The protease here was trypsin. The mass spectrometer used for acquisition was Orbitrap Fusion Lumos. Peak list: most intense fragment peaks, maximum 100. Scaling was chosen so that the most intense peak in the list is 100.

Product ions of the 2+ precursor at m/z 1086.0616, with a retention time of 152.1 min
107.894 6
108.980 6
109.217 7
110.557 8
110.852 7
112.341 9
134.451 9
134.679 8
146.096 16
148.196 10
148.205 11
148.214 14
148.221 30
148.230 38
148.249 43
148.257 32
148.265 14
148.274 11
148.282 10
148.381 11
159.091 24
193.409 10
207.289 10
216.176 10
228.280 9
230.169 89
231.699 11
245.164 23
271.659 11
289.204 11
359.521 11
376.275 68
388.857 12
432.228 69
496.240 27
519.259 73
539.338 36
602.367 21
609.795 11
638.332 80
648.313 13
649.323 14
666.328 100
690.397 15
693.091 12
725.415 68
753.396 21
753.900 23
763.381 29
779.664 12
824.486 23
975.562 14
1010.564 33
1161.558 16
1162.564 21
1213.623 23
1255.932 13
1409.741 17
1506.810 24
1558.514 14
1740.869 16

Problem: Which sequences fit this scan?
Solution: (tmt)-SDSFPPVSDWVWYK(tmt)
Conf.: 0.99

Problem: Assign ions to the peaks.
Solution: 159.091 imm. W | 230.169 tag ion | 289.204 a1 | 376.275 y1 | 432.228 b2 | 496.240 int. PPVSD | 519.259 b3 | 539.338 y2 | 638.332 a4 | 648.313 b4-H2O | 666.328 b4 | 725.415 y3 | 753.396 y10++ | 753.900 y10++ M+1 | 763.381 b5 | 824.486 y4 | 1010.564 y5 | 1161.558 b9 | 1162.564 b9 M+1

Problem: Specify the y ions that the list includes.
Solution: y1, y2, y3, y4, y5 and y10.

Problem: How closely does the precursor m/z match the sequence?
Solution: The mass error is -2.5 ppm, as the calculated m/z is 1086.0643.